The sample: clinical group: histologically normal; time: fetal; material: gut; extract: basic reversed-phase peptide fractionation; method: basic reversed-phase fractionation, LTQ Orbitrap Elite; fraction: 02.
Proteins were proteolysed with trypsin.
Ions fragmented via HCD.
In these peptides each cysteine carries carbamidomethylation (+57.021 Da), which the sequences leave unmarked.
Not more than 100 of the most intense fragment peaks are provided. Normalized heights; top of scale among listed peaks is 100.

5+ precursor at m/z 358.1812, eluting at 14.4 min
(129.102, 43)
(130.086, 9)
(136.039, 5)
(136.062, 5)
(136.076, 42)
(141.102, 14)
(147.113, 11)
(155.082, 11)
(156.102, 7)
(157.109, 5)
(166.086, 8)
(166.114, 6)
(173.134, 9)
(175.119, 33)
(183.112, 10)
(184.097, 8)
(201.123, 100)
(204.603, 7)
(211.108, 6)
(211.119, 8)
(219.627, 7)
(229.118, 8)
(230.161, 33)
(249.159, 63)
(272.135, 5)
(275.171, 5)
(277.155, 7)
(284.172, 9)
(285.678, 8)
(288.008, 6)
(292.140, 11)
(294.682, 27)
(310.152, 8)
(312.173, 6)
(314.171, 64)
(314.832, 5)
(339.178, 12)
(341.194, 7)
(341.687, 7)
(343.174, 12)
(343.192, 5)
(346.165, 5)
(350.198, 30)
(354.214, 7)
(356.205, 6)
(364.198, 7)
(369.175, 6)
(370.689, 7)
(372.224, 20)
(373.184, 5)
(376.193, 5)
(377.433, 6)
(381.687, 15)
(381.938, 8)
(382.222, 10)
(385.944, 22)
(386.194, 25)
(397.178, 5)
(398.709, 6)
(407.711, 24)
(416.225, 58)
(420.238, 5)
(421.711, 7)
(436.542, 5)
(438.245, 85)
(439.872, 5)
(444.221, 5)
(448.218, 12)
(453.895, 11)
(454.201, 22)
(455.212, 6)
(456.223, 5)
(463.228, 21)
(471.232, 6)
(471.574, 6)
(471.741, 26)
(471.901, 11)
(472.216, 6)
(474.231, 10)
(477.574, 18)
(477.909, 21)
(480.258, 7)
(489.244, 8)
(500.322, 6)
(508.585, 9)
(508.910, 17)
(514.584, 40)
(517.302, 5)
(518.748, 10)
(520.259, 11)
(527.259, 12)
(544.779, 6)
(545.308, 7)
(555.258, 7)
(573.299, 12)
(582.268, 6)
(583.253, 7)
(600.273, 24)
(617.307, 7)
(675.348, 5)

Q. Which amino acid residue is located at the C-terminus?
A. Residue: arginine (R).

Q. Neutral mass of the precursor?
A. 1785.870 Da, the result of (m/z minus 1.00728) times 5.

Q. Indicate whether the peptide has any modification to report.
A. No, nothing to report.

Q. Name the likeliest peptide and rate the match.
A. DLQARDEQNEEKRR (confidence 0.99)

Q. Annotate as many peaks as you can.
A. y1-H2O (157.109), y2++ (166.114), y1 (175.119), a2 (201.123), b2-H2O (211.108), b2 (229.118), y3++ (230.161), y4-H2O++ (285.678), y4++ (294.682), int. ARD (343.174), y5-H2O++ (350.198), int. QAR (356.205), y6-NH3++ (407.711), y6++ (416.225), y10+++ (453.895), int. QARD (471.232), y7-NH3++ (471.741), int. ARDE (472.216), y11+++ (477.574), y11+++ 13C (477.909), y7++ (480.258), y12+++ (520.259), y8++ (544.779), b10++ (600.273)

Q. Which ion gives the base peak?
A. Identity of m/z 201.123: a2 - the first 2 residues (DL), charge 1+, minus CO.

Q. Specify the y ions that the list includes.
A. y1, y2, y3, y4, y6, y7, y8, y10, y11 and y12.